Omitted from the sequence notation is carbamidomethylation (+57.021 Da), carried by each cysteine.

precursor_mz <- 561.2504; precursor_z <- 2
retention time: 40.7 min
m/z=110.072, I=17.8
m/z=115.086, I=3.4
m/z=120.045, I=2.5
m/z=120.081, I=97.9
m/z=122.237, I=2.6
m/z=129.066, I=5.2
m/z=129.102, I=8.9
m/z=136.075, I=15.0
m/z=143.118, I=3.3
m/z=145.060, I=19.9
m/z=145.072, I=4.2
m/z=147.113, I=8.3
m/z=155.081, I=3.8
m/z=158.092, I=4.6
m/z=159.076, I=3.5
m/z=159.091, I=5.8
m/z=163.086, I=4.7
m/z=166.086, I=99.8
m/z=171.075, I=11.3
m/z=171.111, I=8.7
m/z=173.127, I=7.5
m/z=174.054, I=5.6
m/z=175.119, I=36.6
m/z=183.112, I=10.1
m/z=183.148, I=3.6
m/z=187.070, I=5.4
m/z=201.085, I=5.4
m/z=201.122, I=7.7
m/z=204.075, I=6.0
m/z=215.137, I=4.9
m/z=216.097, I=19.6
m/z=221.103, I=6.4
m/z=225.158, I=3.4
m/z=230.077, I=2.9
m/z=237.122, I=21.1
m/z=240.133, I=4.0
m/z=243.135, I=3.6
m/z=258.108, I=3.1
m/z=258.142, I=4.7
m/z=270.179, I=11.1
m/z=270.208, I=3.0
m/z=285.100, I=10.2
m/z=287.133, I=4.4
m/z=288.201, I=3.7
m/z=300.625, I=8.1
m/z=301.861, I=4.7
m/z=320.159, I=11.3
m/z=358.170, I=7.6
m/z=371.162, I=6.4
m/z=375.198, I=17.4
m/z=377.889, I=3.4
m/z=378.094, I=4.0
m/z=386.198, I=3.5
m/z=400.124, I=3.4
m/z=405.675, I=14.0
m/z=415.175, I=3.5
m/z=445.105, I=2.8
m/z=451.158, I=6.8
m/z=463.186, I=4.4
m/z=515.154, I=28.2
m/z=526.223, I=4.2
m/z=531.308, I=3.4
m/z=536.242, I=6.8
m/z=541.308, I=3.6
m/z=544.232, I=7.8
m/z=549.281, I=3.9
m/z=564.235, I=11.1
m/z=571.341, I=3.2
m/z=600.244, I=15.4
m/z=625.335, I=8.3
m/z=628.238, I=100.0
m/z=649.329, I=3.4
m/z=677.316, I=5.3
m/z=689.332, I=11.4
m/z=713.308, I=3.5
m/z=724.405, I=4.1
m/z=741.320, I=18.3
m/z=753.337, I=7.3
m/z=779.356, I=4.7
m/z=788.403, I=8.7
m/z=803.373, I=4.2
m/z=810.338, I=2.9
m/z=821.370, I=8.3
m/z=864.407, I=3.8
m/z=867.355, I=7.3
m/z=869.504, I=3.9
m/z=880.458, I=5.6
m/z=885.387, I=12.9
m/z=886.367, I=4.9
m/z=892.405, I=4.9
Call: HM[+15.9949]DDIISGAF (probable, 95%)
Modifications: oxidation on M2
Bond coverage: 7 of 9
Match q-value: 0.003
Observed mass: 1120.486 Da
Peptide ends: one end was not made by the enzyme
Order not fixed by the main ion series: H1-M2, S7-G8
Peak annotations: b5+ 628.238, y1+ 166.086, immonium F 120.081, b4+ 515.154, y2+ 237.122, internal SG 145.060, internal SGA 216.097, b6+ 741.320, immonium H 110.072, a5+ 600.244, b7-H2O++ 405.675, b5-CH4SO+ 564.235, b2+ 285.100, internal IS-H2O 183.112, b8-CH4SO+ 821.370, internal IS 201.122, internal IS-CO 173.127, b8-H2O+ 867.355, b4-CH4SO+ 451.158, b2-CH4SO+ 221.103, b6++ 371.162, internal GA 129.066, internal ISG 258.142, internal ISG-H2O 240.133, internal M[+15.9949]DD 378.094, b3+ 400.124, b7-H2O+ 810.338

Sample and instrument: Peptides were produced with trypsin as the protease. These are HCD spectra acquired on Q Exactive.